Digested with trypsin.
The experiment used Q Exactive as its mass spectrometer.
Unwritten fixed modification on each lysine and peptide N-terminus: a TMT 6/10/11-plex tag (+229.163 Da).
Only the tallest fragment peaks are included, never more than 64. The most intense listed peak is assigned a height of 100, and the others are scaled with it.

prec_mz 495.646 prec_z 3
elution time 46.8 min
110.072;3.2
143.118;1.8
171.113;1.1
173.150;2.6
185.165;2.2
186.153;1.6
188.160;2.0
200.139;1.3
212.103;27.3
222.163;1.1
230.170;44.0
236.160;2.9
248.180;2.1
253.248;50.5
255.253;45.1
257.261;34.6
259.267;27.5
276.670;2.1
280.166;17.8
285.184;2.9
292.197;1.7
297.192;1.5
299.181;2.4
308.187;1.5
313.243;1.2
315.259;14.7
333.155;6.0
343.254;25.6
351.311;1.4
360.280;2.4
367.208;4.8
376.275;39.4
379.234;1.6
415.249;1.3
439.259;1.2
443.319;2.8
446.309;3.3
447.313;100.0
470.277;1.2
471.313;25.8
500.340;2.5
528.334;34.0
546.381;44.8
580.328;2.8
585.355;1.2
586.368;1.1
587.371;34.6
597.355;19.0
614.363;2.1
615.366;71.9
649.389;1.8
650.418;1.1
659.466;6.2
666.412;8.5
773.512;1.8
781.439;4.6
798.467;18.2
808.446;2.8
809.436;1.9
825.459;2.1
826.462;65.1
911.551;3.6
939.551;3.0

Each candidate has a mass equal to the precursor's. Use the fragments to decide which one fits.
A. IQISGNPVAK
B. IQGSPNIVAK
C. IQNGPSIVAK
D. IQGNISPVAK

Answer: B
b and y ion matches: 6 for A, 11 for B, 9 for C and 7 for D.

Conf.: 0.99
Ions assigned: 447.313 [y2], 615.366 [b4], 826.462 [b6], 546.381 [y3], 230.170 [intact tag], 376.275 [y1], 587.371 [a4], 528.334 [b3], 212.103 [int(PN)], 471.313 [b2], 343.254 [b1], 597.355 [b4-H2O], 798.467 [a6], 315.259 [a1], 659.466 [y4], 911.551 [a7], 939.551 [b7], 808.446 [b6-H2O], 443.319 [a2], 500.340 [a3], 809.436 [b6-NH3], 143.118 [int(VA-CO)], 773.512 [y5], 171.113 [int(VA)]